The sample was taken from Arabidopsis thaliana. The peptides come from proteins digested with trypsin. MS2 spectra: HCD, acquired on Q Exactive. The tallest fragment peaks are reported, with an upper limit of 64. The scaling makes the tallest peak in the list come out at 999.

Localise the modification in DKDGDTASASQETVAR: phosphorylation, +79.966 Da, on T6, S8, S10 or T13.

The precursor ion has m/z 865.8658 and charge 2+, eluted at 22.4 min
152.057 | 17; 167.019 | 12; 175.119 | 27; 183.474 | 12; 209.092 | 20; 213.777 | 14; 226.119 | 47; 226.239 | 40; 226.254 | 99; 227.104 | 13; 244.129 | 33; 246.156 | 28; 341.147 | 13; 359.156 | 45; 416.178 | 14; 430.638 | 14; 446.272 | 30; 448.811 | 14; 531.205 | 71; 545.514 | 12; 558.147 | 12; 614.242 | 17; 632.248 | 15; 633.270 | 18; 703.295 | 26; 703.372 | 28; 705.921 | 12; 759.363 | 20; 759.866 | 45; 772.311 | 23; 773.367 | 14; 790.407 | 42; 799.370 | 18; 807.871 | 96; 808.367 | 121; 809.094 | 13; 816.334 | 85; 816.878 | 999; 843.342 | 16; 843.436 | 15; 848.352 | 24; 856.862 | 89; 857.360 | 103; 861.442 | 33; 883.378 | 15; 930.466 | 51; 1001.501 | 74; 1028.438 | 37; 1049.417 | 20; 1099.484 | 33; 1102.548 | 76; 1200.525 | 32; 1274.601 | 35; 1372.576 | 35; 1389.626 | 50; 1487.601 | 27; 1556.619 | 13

A fit to b7 at 703.295, y9 at 1028.438 and y10 at 1099.484 is obtained with S8 and not with T6. The modification must be on S8, not on S10, to fit y7 at 790.407 and y8 at 861.442. y4 at 446.272, y7 at 790.407 and y8 at 861.442 will fit S8 but will not fit T13. The site turns out to be S8: DKDGDTAS[Phospho]ASQETVAR.

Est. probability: 0.99
Ion assignments: {"816.88": "parent-H3PO4^2+", "857.36": "parent-NH3^2+", "856.86": "parent-H2O^2+", "1102.55": "y11-H3PO4", "1001.50": "y10-H3PO4", "531.21": "b5", "930.47": "y9-H3PO4", "1389.63": "y14-H3PO4", "226.12": "b2-H2O", "359.16": "b3", "790.41": "y7", "1028.44": "y9", "1372.58": "y13", "1274.60": "y13-H3PO4", "244.13": "b2", "861.44": "y8", "1099.48": "y10", "1200.53": "y11", "446.27": "y4", "703.37": "y6", "246.16": "y2", "175.12": "y1", "1487.60": "y14", "703.30": "b7", "772.31": "b8-H3PO4", "759.36": "y15-H3PO4^2+", "614.24": "b6-H2O", "843.34": "b9-H3PO4", "843.44": "y8-H2O", "632.25": "b6", "416.18": "b4", "1556.62": "b15", "227.10": "b2-NH3", "341.15": "b3-H2O"}